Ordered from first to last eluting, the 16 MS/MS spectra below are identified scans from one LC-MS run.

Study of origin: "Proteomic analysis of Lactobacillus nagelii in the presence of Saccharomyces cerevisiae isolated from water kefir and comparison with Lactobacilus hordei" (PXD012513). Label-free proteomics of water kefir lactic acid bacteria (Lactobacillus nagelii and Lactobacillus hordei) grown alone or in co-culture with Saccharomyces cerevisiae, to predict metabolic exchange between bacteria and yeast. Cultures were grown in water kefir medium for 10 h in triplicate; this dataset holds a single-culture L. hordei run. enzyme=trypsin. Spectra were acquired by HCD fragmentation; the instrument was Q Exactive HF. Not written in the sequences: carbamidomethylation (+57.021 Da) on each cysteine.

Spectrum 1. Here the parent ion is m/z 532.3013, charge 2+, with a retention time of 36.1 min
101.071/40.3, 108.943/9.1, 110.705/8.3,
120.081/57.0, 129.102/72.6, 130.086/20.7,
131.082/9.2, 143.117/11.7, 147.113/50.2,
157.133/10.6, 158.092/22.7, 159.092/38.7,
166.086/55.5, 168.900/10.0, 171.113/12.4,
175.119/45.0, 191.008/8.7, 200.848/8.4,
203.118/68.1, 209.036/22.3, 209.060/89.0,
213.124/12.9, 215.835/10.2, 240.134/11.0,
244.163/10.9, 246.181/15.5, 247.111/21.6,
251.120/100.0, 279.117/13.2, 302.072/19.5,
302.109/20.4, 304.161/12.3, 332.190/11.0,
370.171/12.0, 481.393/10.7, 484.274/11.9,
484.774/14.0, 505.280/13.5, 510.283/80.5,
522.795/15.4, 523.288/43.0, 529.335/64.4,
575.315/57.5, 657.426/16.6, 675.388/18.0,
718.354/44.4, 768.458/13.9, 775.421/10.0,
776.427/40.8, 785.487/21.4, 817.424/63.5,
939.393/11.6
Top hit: FMQKPSVVK (prob. 0.99)
Formula: C49H82N12O12S | Calculated monoisotopic mass: 1062.5896 Da | Mass error: -1.4 ppm | Cleavages seen: 5 of 8 | Protein: DEAD-box ATP-dependent RNA helicase CshA (cshA, A0A3S6QMX9)
Annotated peaks: {"251.120": "a2", "129.102": "y1-H2O", "529.335": "y5", "120.081": "F immonium", "147.113": "y1", "101.071": "Q immonium", "785.487": "y7", "130.086": "y1-NH3", "657.426": "y6", "246.181": "y2", "768.458": "y7-NH3", "279.117": "b2"}

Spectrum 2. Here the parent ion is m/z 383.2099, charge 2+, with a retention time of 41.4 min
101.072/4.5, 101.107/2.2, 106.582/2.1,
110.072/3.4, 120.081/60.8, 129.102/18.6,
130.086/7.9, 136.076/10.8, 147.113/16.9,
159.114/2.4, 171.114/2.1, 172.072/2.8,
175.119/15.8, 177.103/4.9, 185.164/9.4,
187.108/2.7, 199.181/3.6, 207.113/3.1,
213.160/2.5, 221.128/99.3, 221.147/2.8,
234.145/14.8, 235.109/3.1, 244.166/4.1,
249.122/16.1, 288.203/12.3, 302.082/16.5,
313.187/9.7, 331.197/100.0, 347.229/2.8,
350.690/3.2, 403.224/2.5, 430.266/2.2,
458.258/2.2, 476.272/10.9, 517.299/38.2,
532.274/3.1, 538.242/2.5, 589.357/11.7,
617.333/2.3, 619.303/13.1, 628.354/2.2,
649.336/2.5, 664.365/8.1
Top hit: TFSVPSK (prob. 0.99)
Formula: C35H56N8O11 | Calculated monoisotopic mass: 764.4069 Da | Mass error: -2.1 ppm | Cleavages seen: 6 of 6 | Protein: Uncharacterized protein (BSQ49_08035, A0A3Q8C9Y1)
Annotated peaks: {"331.197": "y3", "221.128": "a2", "120.081": "F immonium", "517.299": "y5", "129.102": "y1-H2O", "147.113": "y1", "249.122": "b2", "234.145": "y2", "619.303": "b6", "313.187": "y3-H2O", "664.365": "y6", "130.086": "y1-NH3", "235.109": "FS internal", "532.274": "b5", "207.113": "FS-CO internal", "187.108": "SV internal", "159.114": "SV-CO internal", "430.266": "y4", "101.107": "K immonium"}

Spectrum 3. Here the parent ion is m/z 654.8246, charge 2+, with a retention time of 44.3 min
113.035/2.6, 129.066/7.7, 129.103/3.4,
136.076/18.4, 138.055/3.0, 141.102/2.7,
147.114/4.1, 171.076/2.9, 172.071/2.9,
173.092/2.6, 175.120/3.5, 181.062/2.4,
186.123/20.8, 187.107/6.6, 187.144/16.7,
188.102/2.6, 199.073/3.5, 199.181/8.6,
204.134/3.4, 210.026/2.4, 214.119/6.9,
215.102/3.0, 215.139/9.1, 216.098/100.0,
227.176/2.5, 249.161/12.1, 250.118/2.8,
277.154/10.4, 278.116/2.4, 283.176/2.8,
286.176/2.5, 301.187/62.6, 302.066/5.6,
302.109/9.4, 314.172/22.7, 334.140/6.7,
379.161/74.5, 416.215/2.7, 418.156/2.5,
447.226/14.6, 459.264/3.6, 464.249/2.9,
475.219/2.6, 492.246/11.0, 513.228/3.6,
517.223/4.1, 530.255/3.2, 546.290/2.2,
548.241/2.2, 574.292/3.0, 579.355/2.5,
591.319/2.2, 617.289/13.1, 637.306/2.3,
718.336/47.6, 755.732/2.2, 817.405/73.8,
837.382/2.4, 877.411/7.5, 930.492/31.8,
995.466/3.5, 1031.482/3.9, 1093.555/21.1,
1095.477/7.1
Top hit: TNYIVTSNDPGK (prob. 0.99)
Formula: C56H89N15O21 | Calculated monoisotopic mass: 1307.6357 Da | Mass error: -0.8 ppm | Cleavages seen: 10 of 11 | Protein: Beta-1,6-galactofuranosyltransferase (BSQ49_04000, A0A3Q8C968)
Annotated peaks: {"216.098": "b2", "379.161": "b3", "817.405": "y8", "301.187": "y3", "718.336": "y7", "930.492": "y9", "1093.555": "y10", "186.123": "y2-H2O", "136.076": "Y immonium", "617.289": "y6", "249.161": "YI-CO internal", "492.246": "b4", "277.154": "YI internal", "187.107": "y2-NH3", "147.114": "y1", "513.228": "y5-NH3", "199.073": "b2-NH3", "129.103": "y1-H2O", "204.134": "y2", "530.255": "y5", "574.292": "b5-NH3", "464.249": "a4", "250.118": "NY-CO internal", "283.176": "y3-H2O", "416.215": "y4", "475.219": "b4-NH3", "188.102": "a2", "418.156": "TSND internal", "278.116": "NY internal", "591.319": "b5"}
Likely interfering peptide: TIAM(ox)DSTDGVQR (2+), giving y1 175.120, b2 215.139, b3 286.176, y4 459.264, b5 548.241, y10 1095.477

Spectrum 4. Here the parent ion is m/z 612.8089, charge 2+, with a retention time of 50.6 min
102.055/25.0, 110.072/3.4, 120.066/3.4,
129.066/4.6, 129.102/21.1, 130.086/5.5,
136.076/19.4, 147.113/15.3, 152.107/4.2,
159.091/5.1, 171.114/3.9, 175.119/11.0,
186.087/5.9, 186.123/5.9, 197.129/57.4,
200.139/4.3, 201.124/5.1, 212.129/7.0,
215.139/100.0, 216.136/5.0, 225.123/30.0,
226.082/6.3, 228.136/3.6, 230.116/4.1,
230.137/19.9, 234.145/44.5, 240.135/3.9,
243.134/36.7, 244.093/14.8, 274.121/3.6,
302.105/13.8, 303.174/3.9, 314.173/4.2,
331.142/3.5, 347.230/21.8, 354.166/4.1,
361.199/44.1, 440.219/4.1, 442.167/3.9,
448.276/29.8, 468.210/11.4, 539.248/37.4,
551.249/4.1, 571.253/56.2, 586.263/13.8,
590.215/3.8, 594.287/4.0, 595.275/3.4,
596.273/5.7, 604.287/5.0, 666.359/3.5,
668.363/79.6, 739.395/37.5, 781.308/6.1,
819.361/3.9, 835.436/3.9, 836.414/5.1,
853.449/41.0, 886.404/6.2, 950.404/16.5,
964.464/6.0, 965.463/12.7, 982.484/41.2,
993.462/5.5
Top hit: ELENAGYTLSK (prob. 0.99)
Formula: C53H85N13O20 | Calculated monoisotopic mass: 1223.6034 Da | Mass error: -0.1 ppm | Cleavages seen: 8 of 10 | Protein: Regulatory protein YycH domain-containing protein (BSQ49_00165, A0A3Q8CJD3)
Annotated peaks: {"215.139": "a2", "668.363": "y6", "234.145": "y2", "361.199": "y7-H2O²⁺", "982.484": "y9", "853.449": "y8", "739.395": "y7", "539.248": "b5-H2O", "243.134": "b2", "225.123": "b2-H2O", "448.276": "y4", "102.055": "a1", "347.230": "y3", "129.102": "y1-H2O", "136.076": "Y immonium", "147.113": "y1", "244.093": "EN internal", "965.463": "y9-NH3", "468.210": "b4-H2O", "226.082": "EN-H2O internal", "964.464": "y9-H2O", "186.087": "NA internal", "596.273": "b6-H2O", "130.086": "y1-NH3", "201.124": "LS internal", "836.414": "y8-NH3", "216.136": "y2-H2O", "129.066": "AG internal", "354.166": "b3-H2O", "835.436": "y8-H2O"}

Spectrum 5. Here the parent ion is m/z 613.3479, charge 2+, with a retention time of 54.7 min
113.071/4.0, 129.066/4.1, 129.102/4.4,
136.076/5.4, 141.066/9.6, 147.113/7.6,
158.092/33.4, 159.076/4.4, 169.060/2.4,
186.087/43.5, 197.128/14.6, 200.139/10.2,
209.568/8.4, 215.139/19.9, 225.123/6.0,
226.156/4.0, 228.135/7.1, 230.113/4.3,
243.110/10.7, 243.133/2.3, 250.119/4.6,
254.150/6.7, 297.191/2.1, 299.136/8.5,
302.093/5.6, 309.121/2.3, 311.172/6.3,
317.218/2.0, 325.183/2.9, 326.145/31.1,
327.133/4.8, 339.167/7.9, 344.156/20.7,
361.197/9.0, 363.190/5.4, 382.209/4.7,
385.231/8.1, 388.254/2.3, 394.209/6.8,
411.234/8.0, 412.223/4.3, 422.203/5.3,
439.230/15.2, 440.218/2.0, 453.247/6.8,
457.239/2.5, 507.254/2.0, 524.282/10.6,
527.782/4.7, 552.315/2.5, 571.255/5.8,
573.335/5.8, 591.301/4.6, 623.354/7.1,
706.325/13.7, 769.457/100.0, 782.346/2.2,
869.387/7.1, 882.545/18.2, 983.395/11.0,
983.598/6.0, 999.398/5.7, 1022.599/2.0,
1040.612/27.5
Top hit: NAGTLPVNAAAVK (prob. 0.99)
Formula: C53H92N16O17 | Calculated monoisotopic mass: 1224.6826 Da | Mass error: -1.1 ppm | Cleavages seen: 8 of 12 | Protein: Phosphoglucomutase (BSQ49_03095, A0A3Q8C8Z5)
Annotated peaks: {"769.457": "y8", "186.087": "b2", "158.092": "a2", "326.145": "b4-H2O", "1040.612": "y11", "344.156": "b4", "215.139": "TL internal", "882.545": "y9", "439.230": "b5-H2O", "197.128": "PV internal", "243.110": "b3", "524.282": "PVNAAA internal", "141.066": "GT-H2O internal", "385.231": "y8²⁺", "147.113": "y1", "453.247": "PVNAA internal", "311.172": "PVN internal", "983.598": "y10", "573.335": "y6", "327.133": "b4-NH3", "382.209": "PVNA internal", "129.102": "y1-H2O", "159.076": "GT internal", "230.113": "AGT internal", "129.066": "AG internal", "457.239": "b5", "169.060": "b2-NH3", "388.254": "y4", "317.218": "y3", "1022.599": "y11-H2O", "440.218": "b5-NH3"}
Likely interfering peptide: EINYDDLSEK (2+), giving b2 243.133, y3 363.190, y5 591.301, y6 706.325, y7 869.387

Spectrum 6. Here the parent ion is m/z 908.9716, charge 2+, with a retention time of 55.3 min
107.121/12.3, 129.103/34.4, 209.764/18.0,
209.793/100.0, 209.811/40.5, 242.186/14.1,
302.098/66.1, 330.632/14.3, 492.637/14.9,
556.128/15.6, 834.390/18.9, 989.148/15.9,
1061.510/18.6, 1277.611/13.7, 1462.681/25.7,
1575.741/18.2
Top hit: KILANSENLNSISEER (prob. 0.90)
Formula: C75H129N23O29 | Calculated monoisotopic mass: 1815.9327 Da | Mass error: -2.2 ppm | Cleavages seen: 5 of 15 | Protein: Flagellar protein FlbD (flbD, A0A0A7RLA7)
Annotated peaks: {"1462.681": "y13", "834.390": "y7", "1061.510": "y9", "1575.741": "y14", "242.186": "b2", "1277.611": "y11"}

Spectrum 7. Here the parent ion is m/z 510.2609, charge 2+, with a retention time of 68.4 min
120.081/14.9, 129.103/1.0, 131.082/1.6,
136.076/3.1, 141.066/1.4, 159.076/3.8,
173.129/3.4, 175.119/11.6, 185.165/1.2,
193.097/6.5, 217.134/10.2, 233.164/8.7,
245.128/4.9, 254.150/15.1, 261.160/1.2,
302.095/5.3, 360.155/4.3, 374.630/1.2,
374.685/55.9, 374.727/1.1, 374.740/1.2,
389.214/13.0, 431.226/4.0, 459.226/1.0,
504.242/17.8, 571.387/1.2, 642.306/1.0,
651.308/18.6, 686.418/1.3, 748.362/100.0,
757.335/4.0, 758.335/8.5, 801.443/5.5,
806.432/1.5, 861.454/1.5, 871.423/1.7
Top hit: ASIPFDVDR (prob. 0.99)
Formula: C45H70N12O15 | Calculated monoisotopic mass: 1018.5084 Da | Mass error: -1.1 ppm | Cleavages seen: 6 of 8 | Protein: 3-oxoacyl-[acyl-carrier-protein] synthase 2 (BSQ49_03615, A0A3S6QND6)
Annotated peaks: {"748.362": "y6", "374.685": "y6²⁺", "651.308": "y5", "504.242": "y4", "254.150": "b3-H2O", "120.081": "F immonium", "389.214": "y3", "175.119": "y1", "217.134": "PF-CO internal", "245.128": "PF internal", "360.155": "PFD internal", "431.226": "y7²⁺", "159.076": "b2", "131.082": "a2", "861.454": "y7", "141.066": "b2-H2O", "459.226": "PFDV internal"}

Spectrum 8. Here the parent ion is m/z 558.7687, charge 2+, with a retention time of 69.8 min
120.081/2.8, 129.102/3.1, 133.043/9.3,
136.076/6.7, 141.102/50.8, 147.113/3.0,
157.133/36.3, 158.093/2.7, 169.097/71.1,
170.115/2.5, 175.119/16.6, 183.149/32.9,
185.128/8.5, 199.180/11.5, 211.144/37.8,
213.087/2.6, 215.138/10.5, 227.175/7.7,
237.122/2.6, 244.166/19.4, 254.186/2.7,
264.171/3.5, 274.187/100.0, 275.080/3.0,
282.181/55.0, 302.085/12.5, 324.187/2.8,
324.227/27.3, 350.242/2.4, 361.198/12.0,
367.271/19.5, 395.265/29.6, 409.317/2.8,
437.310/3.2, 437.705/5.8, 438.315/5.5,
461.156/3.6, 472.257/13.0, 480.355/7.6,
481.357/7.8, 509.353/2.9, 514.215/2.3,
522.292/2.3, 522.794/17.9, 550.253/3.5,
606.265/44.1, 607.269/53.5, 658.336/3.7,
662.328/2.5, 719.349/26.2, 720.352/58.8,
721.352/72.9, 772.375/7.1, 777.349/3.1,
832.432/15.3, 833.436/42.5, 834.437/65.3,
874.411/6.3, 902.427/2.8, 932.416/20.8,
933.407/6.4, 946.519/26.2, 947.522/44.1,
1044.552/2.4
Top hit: AICNWPMPK (prob. 0.90)
Formula: C50H77N13O12S2 | Calculated monoisotopic mass: 1115.5256 Da | Mass error: -2.5 ppm | Cleavages seen: 6 of 8 | Protein: N5-carboxyaminoimidazole ribonucleotide synthase (purK, A0A3S6QN33)
Annotated peaks: {"157.133": "a2", "932.416": "y7", "244.166": "y2", "472.257": "y4", "133.043": "C(cam) immonium", "185.128": "b2", "772.375": "y6", "658.336": "y5", "550.253": "precursor-NH3²⁺", "129.102": "y1-H2O", "147.113": "y1"}

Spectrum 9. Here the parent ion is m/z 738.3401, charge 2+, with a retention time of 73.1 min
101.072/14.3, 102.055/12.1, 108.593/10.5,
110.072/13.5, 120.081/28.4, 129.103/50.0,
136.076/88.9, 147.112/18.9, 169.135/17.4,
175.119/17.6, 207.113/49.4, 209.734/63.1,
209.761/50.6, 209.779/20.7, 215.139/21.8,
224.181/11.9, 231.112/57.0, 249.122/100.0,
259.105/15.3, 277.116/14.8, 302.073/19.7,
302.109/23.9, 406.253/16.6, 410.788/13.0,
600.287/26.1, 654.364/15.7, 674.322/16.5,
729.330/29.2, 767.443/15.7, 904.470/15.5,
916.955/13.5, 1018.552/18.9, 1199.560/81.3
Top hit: EFSDDDLTFMKK (prob. 0.90)
Formula: C65H98N14O23S | Calculated monoisotopic mass: 1474.6650 Da | Mass error: +0.4 ppm | Cleavages seen: 5 of 11 | Protein: Proline iminopeptidase (BSQ49_01000, A0A3Q8CXV6)
Annotated peaks: {"249.122": "a2", "1199.560": "y10", "129.103": "y1-H2O", "729.330": "precursor-H2O²⁺", "120.081": "F immonium", "600.287": "y10²⁺", "147.112": "y1", "406.253": "y3", "654.364": "y5", "767.443": "y6", "259.105": "b2-H2O", "277.116": "b2", "102.055": "a1"}

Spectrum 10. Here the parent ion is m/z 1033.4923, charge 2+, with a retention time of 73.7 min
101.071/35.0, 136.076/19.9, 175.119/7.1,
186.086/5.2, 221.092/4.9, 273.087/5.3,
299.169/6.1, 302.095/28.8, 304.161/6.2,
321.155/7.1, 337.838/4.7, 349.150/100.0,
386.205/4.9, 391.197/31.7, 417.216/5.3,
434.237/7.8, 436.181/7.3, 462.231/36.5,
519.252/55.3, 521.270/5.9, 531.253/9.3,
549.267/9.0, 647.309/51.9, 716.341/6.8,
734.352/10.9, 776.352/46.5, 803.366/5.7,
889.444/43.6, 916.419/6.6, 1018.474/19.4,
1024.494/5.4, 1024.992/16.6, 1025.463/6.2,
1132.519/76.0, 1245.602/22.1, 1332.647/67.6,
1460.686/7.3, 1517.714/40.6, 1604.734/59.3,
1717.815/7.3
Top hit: YGQLSGQSINELEQGASER (prob. 0.99)
Formula: C85H136N26O34 | Calculated monoisotopic mass: 2064.9712 Da | Mass error: -0.6 ppm | Cleavages seen: 17 of 18 | Protein: Cysteine--tRNA ligase (cysS, A0A3S6QMX7)
Annotated peaks: {"349.150": "b3", "1132.519": "y10", "1332.647": "y12", "1604.734": "b15", "519.252": "y5", "647.309": "y6", "776.352": "y7", "889.444": "y8", "1517.714": "y14", "462.231": "b4", "101.071": "Q immonium", "391.197": "y3", "1245.602": "y11", "136.076": "Y immonium", "1018.474": "y9", "1024.992": "precursor-NH3²⁺", "734.352": "b7", "531.253": "b5-H2O", "549.267": "b5", "434.237": "a4", "1460.686": "y13", "1717.815": "y16", "175.119": "y1", "321.155": "a3", "716.341": "b7-H2O", "304.161": "y2", "299.169": "GQL internal", "521.270": "a5", "803.366": "b8-H2O", "1024.494": "precursor-H2O²⁺", "186.086": "GQ internal", "221.092": "b2", "386.205": "GQLS internal"}

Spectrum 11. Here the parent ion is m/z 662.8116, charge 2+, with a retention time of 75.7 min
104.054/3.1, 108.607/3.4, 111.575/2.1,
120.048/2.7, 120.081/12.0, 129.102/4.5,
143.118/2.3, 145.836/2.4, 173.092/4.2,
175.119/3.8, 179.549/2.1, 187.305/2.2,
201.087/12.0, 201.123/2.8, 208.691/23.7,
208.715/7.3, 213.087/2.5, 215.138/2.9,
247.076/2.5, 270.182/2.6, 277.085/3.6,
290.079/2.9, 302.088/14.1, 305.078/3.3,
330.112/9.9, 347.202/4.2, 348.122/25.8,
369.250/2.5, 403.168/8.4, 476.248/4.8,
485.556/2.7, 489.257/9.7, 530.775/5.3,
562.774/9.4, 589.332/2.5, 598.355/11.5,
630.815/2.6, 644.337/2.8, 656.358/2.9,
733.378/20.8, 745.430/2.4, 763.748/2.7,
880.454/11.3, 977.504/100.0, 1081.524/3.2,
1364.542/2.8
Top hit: AEM(ox)PFGSIEATR (prob. 0.99)
Formula: C56H89N15O20S | Calculated monoisotopic mass: 1323.6129 Da | Mass error: -3.2 ppm | Cleavages seen: 8 of 11 | Protein: Nitroreductase (BSQ49_00535, A0A3Q8CAT6)
Annotated peaks: {"977.504": "y9", "348.122": "b3", "733.378": "y7", "201.087": "b2", "120.081": "F immonium", "880.454": "y8", "330.112": "b3-H2O", "489.257": "y9²⁺", "562.774": "y10²⁺", "530.775": "y10-CH4SO²⁺", "476.248": "y4", "173.092": "a2", "347.202": "y3", "175.119": "y1", "277.085": "EM(ox) internal", "104.054": "M immonium", "201.123": "SI internal", "630.815": "precursor-CH4SO²⁺", "589.332": "y5"}

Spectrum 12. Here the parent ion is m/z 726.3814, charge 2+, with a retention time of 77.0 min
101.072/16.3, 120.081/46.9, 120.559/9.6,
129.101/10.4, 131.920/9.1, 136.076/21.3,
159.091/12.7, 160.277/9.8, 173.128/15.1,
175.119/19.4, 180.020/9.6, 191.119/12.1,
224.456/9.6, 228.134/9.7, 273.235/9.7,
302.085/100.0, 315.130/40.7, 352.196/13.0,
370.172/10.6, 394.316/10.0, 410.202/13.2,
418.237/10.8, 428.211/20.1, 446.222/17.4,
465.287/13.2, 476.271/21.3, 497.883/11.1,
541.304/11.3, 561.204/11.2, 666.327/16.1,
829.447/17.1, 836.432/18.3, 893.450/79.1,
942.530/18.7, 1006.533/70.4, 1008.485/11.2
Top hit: SGSTILGGIM(ox)VGTSR (prob. 0.90)
Formula: C59H106N18O22S | Calculated monoisotopic mass: 1450.7450 Da | Mass error: +2.2 ppm | Cleavages seen: 5 of 14 | Protein: Undecaprenyl-diphosphatase (uppP, A0A3S6QRN4)
Annotated peaks: {"893.450": "y9", "1006.533": "y10", "315.130": "b4-H2O", "428.211": "b5-H2O", "175.119": "y1", "942.530": "y10-CH4SO", "836.432": "y8", "446.222": "b5", "829.447": "y9-CH4SO", "666.327": "y6", "410.202": "y8-NH3²⁺", "541.304": "b6-H2O", "228.134": "LGG internal"}

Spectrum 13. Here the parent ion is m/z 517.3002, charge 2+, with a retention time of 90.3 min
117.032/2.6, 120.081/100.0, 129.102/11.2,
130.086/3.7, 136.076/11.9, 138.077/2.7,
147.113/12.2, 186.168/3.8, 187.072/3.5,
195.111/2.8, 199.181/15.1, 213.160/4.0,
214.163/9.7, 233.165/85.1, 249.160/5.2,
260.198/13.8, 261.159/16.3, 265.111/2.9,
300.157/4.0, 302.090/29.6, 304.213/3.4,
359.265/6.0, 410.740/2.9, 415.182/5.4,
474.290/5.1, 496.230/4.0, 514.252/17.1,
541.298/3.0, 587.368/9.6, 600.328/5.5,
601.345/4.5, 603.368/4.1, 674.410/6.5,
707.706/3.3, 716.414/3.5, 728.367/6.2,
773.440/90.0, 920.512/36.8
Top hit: LFGELDVIK (prob. 0.99)
Formula: C49H80N10O14 | Calculated monoisotopic mass: 1032.5855 Da | Mass error: +0.3 ppm | Cleavages seen: 8 of 8 | Protein: Exonuclease SbcC (BSQ49_04560, A0A3Q8CBW7)
Annotated peaks: {"120.081": "F immonium", "773.440": "y7", "233.165": "a2", "920.512": "y8", "261.159": "b2", "260.198": "y2", "147.113": "y1", "129.102": "y1-H2O", "587.368": "y5", "359.265": "y3", "415.182": "GELD internal", "474.290": "y4", "213.160": "VI internal", "300.157": "GEL internal", "130.086": "y1-NH3", "716.414": "y6", "187.072": "GE internal"}

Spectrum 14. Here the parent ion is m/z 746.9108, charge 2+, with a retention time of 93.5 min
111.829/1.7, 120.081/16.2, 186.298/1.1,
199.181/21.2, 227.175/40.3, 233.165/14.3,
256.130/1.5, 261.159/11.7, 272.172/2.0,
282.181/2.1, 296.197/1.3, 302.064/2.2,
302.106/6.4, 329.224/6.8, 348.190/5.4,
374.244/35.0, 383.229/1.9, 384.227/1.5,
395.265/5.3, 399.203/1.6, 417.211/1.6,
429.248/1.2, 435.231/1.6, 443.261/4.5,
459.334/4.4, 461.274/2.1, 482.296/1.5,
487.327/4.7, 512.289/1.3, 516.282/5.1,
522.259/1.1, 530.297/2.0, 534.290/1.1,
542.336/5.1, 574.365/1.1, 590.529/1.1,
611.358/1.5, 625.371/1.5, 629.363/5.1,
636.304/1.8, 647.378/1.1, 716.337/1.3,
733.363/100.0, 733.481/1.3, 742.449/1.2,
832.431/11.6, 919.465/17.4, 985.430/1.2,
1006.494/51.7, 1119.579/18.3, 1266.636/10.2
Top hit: LLFISSVPGGSYPR (prob. 0.99)
Formula: C70H109N17O19 | Calculated monoisotopic mass: 1491.8086 Da | Mass error: -1.0 ppm | Cleavages seen: 9 of 13 | Protein: NAD(P)-dependent oxidoreductase (BSQ49_11065, A0A3S6QWX8)
Annotated peaks: {"733.363": "y7", "1006.494": "y10", "227.175": "b2", "374.244": "b3", "199.181": "a2", "1119.579": "y11", "919.465": "y9", "120.081": "F immonium", "233.165": "LF-CO internal", "261.159": "LF internal", "832.431": "y8", "1266.636": "y12", "348.190": "FIS internal", "487.327": "b4", "459.334": "a4", "461.274": "LFIS internal", "272.172": "y2", "636.304": "y6", "435.231": "y3", "716.337": "y7-NH3", "742.449": "b7-H2O", "574.365": "b5"}

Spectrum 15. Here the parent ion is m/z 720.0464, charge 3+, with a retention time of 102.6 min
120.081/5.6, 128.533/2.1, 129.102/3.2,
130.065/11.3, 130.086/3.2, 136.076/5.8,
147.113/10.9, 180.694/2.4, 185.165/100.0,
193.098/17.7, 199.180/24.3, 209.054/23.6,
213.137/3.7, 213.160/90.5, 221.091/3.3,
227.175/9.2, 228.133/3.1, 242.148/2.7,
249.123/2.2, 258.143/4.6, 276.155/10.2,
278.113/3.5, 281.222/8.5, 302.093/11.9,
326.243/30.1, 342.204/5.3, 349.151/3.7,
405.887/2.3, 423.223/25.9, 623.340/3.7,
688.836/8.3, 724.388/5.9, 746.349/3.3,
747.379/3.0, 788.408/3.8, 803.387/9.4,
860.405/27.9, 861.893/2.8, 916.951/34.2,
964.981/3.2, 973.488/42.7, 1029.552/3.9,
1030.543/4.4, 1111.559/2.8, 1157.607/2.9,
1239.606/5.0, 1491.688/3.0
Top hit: VLLIDLDHQCNLTTVFEK (prob. 0.99)
Formula: C96H156N24O30S | Calculated monoisotopic mass: 2157.1140 Da | Mass error: +1.6 ppm | Cleavages seen: 11 of 17 | Protein: Peptide transporter (BSQ50_11795, A0A3Q8D0C0)
Annotated peaks: {"185.165": "a2", "213.160": "b2", "973.488": "y16²⁺", "916.951": "y15²⁺", "326.243": "b3", "860.405": "y14²⁺", "423.223": "y3", "199.180": "LL-CO internal", "147.113": "y1", "276.155": "y2", "227.175": "LL internal", "688.836": "y11²⁺", "724.388": "y6", "120.081": "F immonium", "342.204": "LID internal", "1239.606": "y10", "258.143": "y2-H2O", "623.340": "y5", "746.349": "y12²⁺", "129.102": "y1-H2O", "964.981": "y16-NH3²⁺", "130.086": "y1-NH3", "228.133": "NL internal", "1491.688": "y12"}

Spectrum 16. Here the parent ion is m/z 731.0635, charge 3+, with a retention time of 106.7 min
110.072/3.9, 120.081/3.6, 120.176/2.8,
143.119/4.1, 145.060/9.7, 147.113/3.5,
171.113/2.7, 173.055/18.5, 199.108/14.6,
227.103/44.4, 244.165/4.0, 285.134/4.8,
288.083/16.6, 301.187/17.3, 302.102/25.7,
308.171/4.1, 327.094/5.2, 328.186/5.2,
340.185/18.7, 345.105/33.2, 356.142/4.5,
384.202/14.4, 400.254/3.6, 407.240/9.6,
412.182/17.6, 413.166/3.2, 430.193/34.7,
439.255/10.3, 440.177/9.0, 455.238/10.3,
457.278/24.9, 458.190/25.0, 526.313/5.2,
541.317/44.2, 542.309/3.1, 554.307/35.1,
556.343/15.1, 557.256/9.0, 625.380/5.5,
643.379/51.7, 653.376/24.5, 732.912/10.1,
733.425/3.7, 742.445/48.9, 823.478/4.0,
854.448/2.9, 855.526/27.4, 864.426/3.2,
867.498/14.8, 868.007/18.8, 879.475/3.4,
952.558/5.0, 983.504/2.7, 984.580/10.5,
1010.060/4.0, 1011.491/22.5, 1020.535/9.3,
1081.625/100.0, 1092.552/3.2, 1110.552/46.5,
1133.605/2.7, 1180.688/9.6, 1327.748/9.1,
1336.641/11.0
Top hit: DGDGIVAVHFVPEIVSVGVGPK (prob. 0.99)
Formula: C100H159N25O30 | Calculated monoisotopic mass: 2190.1685 Da | Mass error: +0.1 ppm | Cleavages seen: 19 of 21 | Protein: Heavy metal-binding domain-containing protein (BSQ49_08030, A0A3Q8CA32)
Annotated peaks: {"1081.625": "y11", "643.379": "y7", "742.445": "y8", "1110.552": "b11", "227.103": "PE internal", "541.317": "y11²⁺", "430.193": "a5", "345.105": "b4", "855.526": "y9", "458.190": "b5", "457.278": "y5", "1011.491": "b10", "868.007": "y17²⁺ 13C", "340.185": "PEI internal", "173.055": "b2", "301.187": "y3", "288.083": "b3", "556.343": "y6", "867.498": "y17²⁺", "199.108": "PE-CO internal", "384.202": "VHF internal", "1336.641": "b13", "984.580": "y10", "455.238": "AVHF internal", "439.255": "VPEI internal", "732.912": "y14²⁺", "145.060": "a2", "1180.688": "y12", "407.240": "VAVH internal", "1327.748": "y13", "440.177": "b5-H2O", "557.256": "b6", "327.094": "b4-H2O", "952.558": "y19²⁺", "285.134": "HF internal", "308.171": "AVH internal", "143.119": "GI-CO internal", "244.165": "y2", "1010.060": "y20²⁺", "110.072": "H immonium", "120.081": "F immonium", "400.254": "y4", "147.113": "y1", "864.426": "b9", "1092.552": "b11-H2O", "171.113": "GI internal"}